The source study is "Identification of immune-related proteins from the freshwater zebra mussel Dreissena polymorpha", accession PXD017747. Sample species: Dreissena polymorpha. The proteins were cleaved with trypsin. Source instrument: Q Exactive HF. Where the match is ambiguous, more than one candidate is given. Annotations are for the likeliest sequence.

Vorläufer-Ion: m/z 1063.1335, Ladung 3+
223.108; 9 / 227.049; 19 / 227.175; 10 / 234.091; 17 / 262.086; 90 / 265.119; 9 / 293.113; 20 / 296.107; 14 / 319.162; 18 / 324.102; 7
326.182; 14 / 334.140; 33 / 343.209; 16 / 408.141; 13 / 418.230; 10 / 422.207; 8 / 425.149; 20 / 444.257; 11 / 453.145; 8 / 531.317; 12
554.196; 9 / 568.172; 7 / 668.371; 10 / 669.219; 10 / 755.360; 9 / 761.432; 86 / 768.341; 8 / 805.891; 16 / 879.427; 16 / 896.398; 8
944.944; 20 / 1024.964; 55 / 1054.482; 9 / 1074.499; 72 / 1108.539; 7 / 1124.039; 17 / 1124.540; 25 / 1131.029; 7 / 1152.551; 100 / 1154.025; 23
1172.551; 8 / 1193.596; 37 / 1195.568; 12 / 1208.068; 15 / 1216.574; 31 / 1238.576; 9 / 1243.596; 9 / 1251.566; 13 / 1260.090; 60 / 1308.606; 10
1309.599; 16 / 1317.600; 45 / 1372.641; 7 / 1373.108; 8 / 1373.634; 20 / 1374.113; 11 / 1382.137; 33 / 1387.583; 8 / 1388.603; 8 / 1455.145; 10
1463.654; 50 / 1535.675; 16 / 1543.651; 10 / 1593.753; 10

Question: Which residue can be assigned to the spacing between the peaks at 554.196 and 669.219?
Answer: Gap: 115.023 | Match: aspartate (D) | Residue mass: 115.027

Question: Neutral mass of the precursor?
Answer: First m/z − 1.00728, then × 3: 3186.379 Da.

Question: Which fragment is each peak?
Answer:
- y3, 343.209
- y4, 444.257
- y7, 761.432
- y11, 1193.596
- y13²⁺, 755.360
- y14²⁺, 805.891
- y15²⁺, 879.427
- y16²⁺, 944.944
- y17²⁺, 1024.964
- y18²⁺, 1074.499
- y19²⁺, 1124.039
- y20²⁺, 1152.551
- y21²⁺, 1216.574
- y22²⁺, 1260.090
- y23²⁺, 1317.600
- y24²⁺, 1382.137
- y25²⁺, 1463.654
- b2, 262.086
- b3, 425.149
- b4, 554.196
- b5, 669.219
- y3-NH3, 326.182
- y14-NH3, 1593.753
- y21-NH3²⁺, 1208.068
- y22-NH3²⁺, 1251.566
- y23-H2O²⁺, 1308.606
- y24-H2O²⁺, 1373.108
- y25-NH3²⁺, 1455.145
- a2, 234.091
- int. YE-CO, 265.119
- int. YE, 293.113
- int. C[+57.0215]Y-CO, 296.107
- int. C[+57.0215]Y, 324.102
- int. DFA, 334.140
- int. YED, 408.141
- int. C[+57.0215]YE, 453.145
- int. C[+57.0215]YED, 568.172
- y19²⁺ isotope, 1124.540

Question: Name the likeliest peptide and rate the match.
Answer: TC[+57.0215]YEDSQGVVC[+57.0215]MFTC[+57.0215]RPGYDFAVTPAR 0.99

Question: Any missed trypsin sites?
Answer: None present.